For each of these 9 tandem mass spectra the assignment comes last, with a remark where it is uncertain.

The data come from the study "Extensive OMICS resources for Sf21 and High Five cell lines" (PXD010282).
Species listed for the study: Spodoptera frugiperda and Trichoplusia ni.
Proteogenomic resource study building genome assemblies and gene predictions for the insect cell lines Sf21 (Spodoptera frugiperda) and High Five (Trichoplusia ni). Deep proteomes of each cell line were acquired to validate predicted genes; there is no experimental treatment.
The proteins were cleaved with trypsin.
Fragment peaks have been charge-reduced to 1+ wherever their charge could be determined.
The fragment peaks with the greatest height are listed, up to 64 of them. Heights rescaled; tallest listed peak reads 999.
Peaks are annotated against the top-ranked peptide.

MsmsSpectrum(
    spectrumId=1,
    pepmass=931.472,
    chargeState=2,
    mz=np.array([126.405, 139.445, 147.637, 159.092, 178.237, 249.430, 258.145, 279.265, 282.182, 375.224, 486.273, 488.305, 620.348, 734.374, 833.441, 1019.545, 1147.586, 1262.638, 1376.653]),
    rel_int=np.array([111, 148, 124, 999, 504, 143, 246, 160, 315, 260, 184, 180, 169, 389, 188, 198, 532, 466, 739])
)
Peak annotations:
375.22  y3+
488.31  y4+
734.37  y6+
833.44  y7+
1019.55  y9+
1147.59  y11+
1262.64  y12+
1376.65  y13+
486.27  b4+
258.15  y2-H2O+
282.18  b3-H2O+
159.09  W immonium
Best candidate: VSLWNN[+0.9840]GASVVDMLVEK
Posterior probability: 90%
Not ruled out: nothing close
Mods: deamidation on N6
Calculated mass: 1860.9292 Da
Share of listed intensity explained: 78%
Species: Trichoplusia ni
Order not shown by the fragments: V1-W4, G7-A8, S9-V10, D12-M13, V15-K17

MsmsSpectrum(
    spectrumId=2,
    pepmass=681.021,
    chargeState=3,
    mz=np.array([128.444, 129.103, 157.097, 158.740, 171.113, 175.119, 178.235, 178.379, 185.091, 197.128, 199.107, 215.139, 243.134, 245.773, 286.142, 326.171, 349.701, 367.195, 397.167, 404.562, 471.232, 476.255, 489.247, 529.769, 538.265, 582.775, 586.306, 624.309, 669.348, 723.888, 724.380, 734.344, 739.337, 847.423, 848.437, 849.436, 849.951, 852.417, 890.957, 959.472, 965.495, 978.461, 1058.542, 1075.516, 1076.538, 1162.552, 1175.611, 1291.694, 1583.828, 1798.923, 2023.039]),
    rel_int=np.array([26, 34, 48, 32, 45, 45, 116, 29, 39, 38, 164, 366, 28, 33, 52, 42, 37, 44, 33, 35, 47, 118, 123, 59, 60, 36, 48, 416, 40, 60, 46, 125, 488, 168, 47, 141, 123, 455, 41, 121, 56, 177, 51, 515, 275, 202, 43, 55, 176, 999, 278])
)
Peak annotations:
175.12  y1+
624.31  y5+
739.34  y6+
852.42  y7+
723.89  y12++
1583.83  y13+
849.44  y14++
1798.92  y15+
243.13  b2+
848.44  b7+
489.25  b8++
1076.54  b9+
1175.61  y10-H2O+
890.96  y15-H2O++
326.17  b3-H2O+
367.20  b6-H2O++
959.47  b8-H2O+
1058.54  b9-H2O+
529.77  b9-H2O++
215.14  a2+
Best candidate: EITNHRPEVILN[+0.9840]NFSTR
Posterior probability: 99%
Not ruled out: nothing close
Mods: deamidation on N12
Calculated mass: 2040.0389 Da
Share of listed intensity explained: 58%
Order not shown by the fragments: E1-I2, R6-P7, N13-T16

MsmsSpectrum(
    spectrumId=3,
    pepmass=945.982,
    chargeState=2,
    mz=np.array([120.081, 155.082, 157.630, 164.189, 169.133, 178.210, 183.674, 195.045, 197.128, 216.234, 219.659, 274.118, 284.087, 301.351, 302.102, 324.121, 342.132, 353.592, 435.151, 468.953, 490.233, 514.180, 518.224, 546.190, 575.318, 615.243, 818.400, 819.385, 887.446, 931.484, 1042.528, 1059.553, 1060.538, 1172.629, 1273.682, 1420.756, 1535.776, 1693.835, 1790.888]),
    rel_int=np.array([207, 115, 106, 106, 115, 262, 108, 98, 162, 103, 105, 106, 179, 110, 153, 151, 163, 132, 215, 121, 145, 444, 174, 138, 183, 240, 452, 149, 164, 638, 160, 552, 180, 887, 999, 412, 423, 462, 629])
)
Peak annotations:
575.32  y5+
818.40  y7+
931.48  y8+
1059.55  y9+
1172.63  y10+
1273.68  y11+
1420.76  y12+
1535.78  y13+
1693.84  y15+
1790.89  y16+
197.13  b2+
1042.53  y9-NH3+
887.45  y16-NH3++
169.13  a2+
155.08  internal PG
518.22  internal PGTDF
120.08  F immonium
Best candidate: VPGTDFTLQLQDTLEGR with an M+1 precursor
Posterior probability: 99%
Not ruled out: nothing close
Mods: none
Calculated mass: 1888.9531 Da
Share of listed intensity explained: 66%
Order not shown by the fragments: G3-T4, Q11-D12, T13-R17

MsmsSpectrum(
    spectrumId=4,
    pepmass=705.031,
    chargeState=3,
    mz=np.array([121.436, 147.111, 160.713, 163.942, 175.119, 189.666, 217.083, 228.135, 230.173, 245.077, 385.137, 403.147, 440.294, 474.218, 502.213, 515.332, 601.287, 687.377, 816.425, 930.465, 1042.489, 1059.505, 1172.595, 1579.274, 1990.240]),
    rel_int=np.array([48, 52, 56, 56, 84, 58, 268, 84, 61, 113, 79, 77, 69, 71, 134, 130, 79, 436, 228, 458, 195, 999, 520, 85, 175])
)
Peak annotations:
175.12  y1+
515.33  y4+
687.38  y6+
816.43  y7+
930.47  y8+
1059.51  y9+
1172.60  y10+
245.08  b2+
403.15  b4+
502.21  b5+
601.29  b6+
1042.49  y9-NH3+
385.14  b4-H2O+
217.08  a2+
474.22  a5+
228.14  internal IN
Best candidate: DETGVVINIIENEGN[+0.9840]NIIR
Posterior probability: 95%
Not ruled out: nothing close
Mods: deamidation on N15
Calculated mass: 2112.0699 Da
Share of listed intensity explained: 86%
Order not shown by the fragments: D1-E2, T3-G4, I7-I9, G14-N15, N16-I18

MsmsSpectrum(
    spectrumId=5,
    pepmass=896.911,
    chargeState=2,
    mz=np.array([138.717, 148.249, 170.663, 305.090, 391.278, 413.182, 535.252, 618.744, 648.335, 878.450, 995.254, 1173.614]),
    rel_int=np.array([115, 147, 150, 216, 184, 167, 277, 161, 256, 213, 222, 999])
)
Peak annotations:
535.25  y4+
648.34  y5+
1173.61  y9+
305.09  b3+
413.18  internal PEW
Best candidate: C[+57.0215]GSGEQPEWILLC[+57.0215]DK with an M+1 precursor
Posterior probability: 85%
Not ruled out: none of these (15%)
Mods: carbamidomethylation on C1 and carbamidomethylation on C13
Calculated mass: 1790.7968 Da
Share of listed intensity explained: 62%
Species: Trichoplusia ni
Order not shown by the fragments: C1-S3, G4-Q6, P7-I10, L12-K15

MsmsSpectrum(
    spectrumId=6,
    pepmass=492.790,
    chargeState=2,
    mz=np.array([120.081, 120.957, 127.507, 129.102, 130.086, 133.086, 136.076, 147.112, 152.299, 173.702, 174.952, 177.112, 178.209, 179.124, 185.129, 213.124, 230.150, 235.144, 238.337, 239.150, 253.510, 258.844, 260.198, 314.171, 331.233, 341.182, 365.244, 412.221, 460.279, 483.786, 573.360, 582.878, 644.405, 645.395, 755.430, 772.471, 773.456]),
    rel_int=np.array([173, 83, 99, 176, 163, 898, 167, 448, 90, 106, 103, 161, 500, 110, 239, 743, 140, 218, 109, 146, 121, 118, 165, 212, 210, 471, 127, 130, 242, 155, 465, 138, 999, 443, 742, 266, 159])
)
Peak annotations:
147.11  y1+
260.20  y2+
331.23  y3+
460.28  y4+
573.36  y5+
644.41  y6+
772.47  y7+
213.12  b2+
341.18  b3+
412.22  b4+
129.10  y1-H2O+
130.09  y1-NH3+
755.43  y7-NH3+
185.13  a2+
483.79  parent-H2O++
314.17  internal ALE
Best candidate: [+27.9949]-ALQALEALK
Posterior probability: 90%
Not ruled out: nothing close
Mods: formylation on the N-terminus
Calculated mass: 983.5651 Da
Share of listed intensity explained: 58%
Order not shown by the fragments: A1-L2

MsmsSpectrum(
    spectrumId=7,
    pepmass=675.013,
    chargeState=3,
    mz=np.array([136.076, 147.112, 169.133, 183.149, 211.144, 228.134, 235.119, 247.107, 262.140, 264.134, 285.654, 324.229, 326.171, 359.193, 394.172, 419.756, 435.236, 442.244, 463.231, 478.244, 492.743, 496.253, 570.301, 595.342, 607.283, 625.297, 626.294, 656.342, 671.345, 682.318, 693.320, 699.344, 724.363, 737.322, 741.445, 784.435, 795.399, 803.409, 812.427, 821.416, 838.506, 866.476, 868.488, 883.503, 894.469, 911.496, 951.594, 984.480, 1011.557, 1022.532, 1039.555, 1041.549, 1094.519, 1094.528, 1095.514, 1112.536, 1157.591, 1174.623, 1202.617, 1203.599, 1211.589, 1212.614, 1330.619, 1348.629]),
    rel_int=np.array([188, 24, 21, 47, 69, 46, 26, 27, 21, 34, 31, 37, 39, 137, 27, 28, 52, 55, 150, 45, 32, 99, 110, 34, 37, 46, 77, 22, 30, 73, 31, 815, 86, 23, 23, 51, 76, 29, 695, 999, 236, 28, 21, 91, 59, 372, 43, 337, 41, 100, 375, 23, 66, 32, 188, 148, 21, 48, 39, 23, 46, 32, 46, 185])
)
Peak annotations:
147.11  y1+
262.14  y2+
359.19  y3+
496.25  y4+
625.30  y5+
724.36  y6+
821.42  y7+
984.48  y8+
492.74  y8++
1112.54  y9+
442.24  b3+
570.30  b4+
285.65  b4++
699.34  b5+
812.43  b6+
911.50  b7+
1039.56  b8+
1202.62  b9+
478.24  y4-H2O+
607.28  y5-H2O+
803.41  y7-H2O+
1094.53  y9-H2O+
1095.51  y9-NH3+
682.32  b5-NH3+
795.40  b6-NH3+
894.47  b7-NH3+
1022.53  b8-NH3+
671.35  a5+
784.44  a6+
883.50  a7+
1011.56  a8+
1174.62  a9+
228.13  internal VQ
235.12  internal HP
326.17  internal PVE
463.23  internal PVEH
136.08  Y immonium
Best candidate: [+43.0058]-RELQELVQYPVEHPDK
Posterior probability: 80%
Not ruled out: none of these (20%)

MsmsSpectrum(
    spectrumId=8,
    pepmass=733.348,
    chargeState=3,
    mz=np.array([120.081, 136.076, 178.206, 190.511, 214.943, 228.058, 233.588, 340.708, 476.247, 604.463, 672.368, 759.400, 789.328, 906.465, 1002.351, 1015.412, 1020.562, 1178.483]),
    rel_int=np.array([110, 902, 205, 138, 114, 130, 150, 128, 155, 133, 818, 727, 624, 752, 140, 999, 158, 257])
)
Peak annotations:
476.25  y5+
672.37  y7+
759.40  y8+
906.47  y9+
789.33  b6+
1015.41  b8+
1178.48  b9+
120.08  F immonium
136.08  Y immonium
Best candidate: IHYEMDPEYLFSPVSGQGK with an M+1 precursor
Posterior probability: 90%
Not ruled out: nothing close
Mods: none
Calculated mass: 2196.0198 Da
Share of listed intensity explained: 80%
Order not shown by the fragments: I1-D6, P7-E8, P13-V14, S15-K19

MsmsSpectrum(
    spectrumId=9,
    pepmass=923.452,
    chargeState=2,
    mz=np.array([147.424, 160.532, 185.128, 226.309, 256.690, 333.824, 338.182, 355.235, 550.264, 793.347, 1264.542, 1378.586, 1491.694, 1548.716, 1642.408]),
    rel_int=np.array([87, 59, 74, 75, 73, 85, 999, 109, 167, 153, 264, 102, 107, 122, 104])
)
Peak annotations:
338.18  y2+
550.26  y4+
793.35  y6+
1264.54  y10+
1378.59  y11+
185.13  b2+
355.24  b4+
Best candidate: ALLGLNNEEVENPN[+0.9840]YR
Posterior probability: 99%
Not ruled out: nothing close
Mods: deamidation on N14
Calculated mass: 1844.8905 Da
Share of listed intensity explained: 72%
Order not shown by the fragments: A1-L2, L3-G4, N7-V10, E11-N12, P13-N14, Y15-R16